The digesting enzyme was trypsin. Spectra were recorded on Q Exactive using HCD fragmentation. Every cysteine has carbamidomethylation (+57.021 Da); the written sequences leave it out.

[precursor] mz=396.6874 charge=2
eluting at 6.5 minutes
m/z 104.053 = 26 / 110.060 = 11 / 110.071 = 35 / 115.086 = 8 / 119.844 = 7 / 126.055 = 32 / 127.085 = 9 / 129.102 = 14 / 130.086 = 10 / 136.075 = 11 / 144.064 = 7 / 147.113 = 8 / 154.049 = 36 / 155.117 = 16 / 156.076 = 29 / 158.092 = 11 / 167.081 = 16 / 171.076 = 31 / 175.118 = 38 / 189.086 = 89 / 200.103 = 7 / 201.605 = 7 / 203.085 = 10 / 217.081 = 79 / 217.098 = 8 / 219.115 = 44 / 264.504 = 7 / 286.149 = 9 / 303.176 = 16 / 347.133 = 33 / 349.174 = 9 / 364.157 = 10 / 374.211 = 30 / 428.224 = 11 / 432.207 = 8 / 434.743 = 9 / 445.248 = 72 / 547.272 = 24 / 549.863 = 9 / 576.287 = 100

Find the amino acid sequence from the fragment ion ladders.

With a charge of 2+, the precursor at m/z 396.6874 amounts to 791.360 Da as a neutral molecule.

y fragments, read from the C-terminus, starting with one water and one proton (19.018):
y1 175.118: +156.100 = R
y2 303.176: +128.058 = Q
y3 374.211: +71.035 = A
y4 445.248: +71.037 = A
y5 576.287: +131.039 = M
Delta (MH+ - last y): 216.08 = a gap that may be D + T, or E + S (this step gives no order)

Reading, N- to C-terminus: <gap 216.08>MAAQR (unresolved stretches are given as masses).

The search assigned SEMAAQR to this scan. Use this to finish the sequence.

SE accounts for the 216.08 gap (calc. 216.075).
Calculated mass 791.360 Da; observed 791.360 Da.

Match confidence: confident
Fragment ions:
175.118	y1
303.176	y2
374.211	y3
445.248	y4
576.287	y5
217.081	b2
158.092	y1-NH3
286.149	y2-NH3
428.224	y4-NH3
189.086	a2
200.103	int AQ
203.085	int MA
104.053	imm. M